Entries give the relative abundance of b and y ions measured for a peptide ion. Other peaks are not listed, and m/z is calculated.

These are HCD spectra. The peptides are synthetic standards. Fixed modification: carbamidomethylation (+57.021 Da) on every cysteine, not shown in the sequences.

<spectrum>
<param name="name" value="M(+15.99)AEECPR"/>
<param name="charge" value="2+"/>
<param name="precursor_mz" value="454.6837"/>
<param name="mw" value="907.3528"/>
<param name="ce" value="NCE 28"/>
<masses>219.0798 272.1717 432.2024 561.2449 690.2875 761.3246</masses>
<heights>35 45 34 75 100 35</heights>
<ion>"b2" "y2" "y3" "y4" "y5" "y6"</ion>
</spectrum>

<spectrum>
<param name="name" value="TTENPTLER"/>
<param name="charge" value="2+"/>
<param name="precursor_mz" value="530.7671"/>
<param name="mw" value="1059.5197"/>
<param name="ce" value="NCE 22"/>
<masses>203.1026 304.1616 308.1767 332.1452 365.1981 417.2456 429.7194 446.1881 480.2433 518.2933 543.2409 615.3461 644.2886 729.3890 757.3727 858.4316 886.4153 959.4792</masses>
<heights>84 15 10 16 5 8 26 41 20 7 2 100 2 50 1 70 1 3</heights>
<ion>"b2" "y2" "y5^2" "b3" "y6^2" "y3" "y7^2" "b4" "y8^2" "y4" "b5" "y5" "b6" "y6" "b7" "y7" "b8" "y8"</ion>
</spectrum>

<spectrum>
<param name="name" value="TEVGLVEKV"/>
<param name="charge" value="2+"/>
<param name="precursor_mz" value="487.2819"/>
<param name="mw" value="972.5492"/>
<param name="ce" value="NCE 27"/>
<masses>118.0863 231.0975 246.1812 294.1918 330.1660 372.2367 375.2238 387.1874 474.2922 500.2715 587.3763 599.3399 644.3978 728.3825 743.4662 856.4775 872.5088</masses>
<heights>3 95 15 1 10 6 12 3 14 4 7 3 63 2 100 1 7</heights>
<ion>"y1" "b2" "y2" "y5^2" "b3" "y7^2" "y3" "b4" "y4" "b5" "y5" "b6" "y6" "b7" "y7" "b8" "y8"</ion>
</spectrum>

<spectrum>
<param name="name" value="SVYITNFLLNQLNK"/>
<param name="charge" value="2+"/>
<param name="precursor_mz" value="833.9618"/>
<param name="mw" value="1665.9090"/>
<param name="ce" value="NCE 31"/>
<masses>147.1128 187.1077 261.1557 350.1711 374.2398 463.2551 502.2984 564.3028 602.8379 616.3413 678.3457 729.4254 825.4141 842.5094 938.4982 989.5778 1103.6207 1204.6685 1293.6837 1317.7526 1480.8158</masses>
<heights>13 36 32 98 19 12 15 7 1 49 3 54 13 52 3 39 46 100 1 27 14</heights>
<ion>"y1" "b2" "y2" "b3" "y3" "b4" "y4" "b5" "y10^2" "y5" "b6" "y6" "b7" "y7" "b8" "y8" "y9" "y10" "b11" "y11" "y12"</ion>
</spectrum>

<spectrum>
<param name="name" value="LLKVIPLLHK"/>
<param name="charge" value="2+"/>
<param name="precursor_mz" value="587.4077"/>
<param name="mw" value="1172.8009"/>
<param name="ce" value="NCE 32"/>
<masses>147.1128 227.1754 284.1717 355.2704 397.2558 410.2762 454.3388 474.3237 510.3398 514.3550 530.8657 567.4229 607.3926 664.4756 720.4767 777.5597 819.5451 890.6437 947.6401 1027.7026 1060.7241</masses>
<heights>18 18 39 11 11 3 44 70 4 4 18 18 100 10 69 7 76 12 42 3 4</heights>
<ion>"y1" "b2" "y2" "b3" "y3" "y7^2" "b4" "y8^2" "y4" "b9^2" "y9^2" "b5" "y5" "b6" "y6" "b7" "y7" "b8" "y8" "b9" "y9"</ion>
</spectrum>